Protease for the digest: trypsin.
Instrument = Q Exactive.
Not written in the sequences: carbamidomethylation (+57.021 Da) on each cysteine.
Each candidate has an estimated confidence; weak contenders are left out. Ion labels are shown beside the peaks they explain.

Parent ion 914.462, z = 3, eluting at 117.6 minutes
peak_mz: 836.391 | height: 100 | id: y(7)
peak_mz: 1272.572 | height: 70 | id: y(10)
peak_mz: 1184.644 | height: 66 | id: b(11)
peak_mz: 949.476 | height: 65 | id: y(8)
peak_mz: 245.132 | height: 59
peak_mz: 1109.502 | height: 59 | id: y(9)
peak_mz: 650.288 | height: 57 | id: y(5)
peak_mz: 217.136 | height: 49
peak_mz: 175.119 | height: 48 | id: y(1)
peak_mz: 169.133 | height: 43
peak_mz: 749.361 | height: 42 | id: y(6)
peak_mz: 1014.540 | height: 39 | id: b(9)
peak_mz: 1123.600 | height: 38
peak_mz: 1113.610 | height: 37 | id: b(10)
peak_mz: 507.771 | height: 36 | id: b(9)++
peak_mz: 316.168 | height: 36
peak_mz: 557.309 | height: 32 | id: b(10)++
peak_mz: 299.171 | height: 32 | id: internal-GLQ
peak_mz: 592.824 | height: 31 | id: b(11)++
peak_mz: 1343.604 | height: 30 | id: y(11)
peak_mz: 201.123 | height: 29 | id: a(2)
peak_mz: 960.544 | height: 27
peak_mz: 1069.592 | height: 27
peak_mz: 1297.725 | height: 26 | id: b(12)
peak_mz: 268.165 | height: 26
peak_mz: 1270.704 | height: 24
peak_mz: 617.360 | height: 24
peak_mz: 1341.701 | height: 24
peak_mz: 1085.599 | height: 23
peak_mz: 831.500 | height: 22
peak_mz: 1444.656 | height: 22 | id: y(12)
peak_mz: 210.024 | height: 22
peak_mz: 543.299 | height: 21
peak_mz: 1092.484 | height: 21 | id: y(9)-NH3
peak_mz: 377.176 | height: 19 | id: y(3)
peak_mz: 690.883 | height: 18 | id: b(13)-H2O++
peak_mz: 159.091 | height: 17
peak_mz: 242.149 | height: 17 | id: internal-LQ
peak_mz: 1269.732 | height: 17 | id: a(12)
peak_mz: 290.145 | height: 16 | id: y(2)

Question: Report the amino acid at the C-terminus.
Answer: R = arginine.

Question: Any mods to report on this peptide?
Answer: None.

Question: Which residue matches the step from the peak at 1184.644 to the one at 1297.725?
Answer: Gap 113.081: leucine or isoleucine (L/I), residue mass 113.084.

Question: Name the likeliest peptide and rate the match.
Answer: VEGLQRPYAVAITAYCLSVCLSDR
P(correct): 0.99
Other candidates: n/a

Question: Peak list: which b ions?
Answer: b9, b10, b11 and b12.

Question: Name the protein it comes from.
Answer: Complement C4 (LOC106573398, A0ABM3EVL7), residues 1181 to 1204.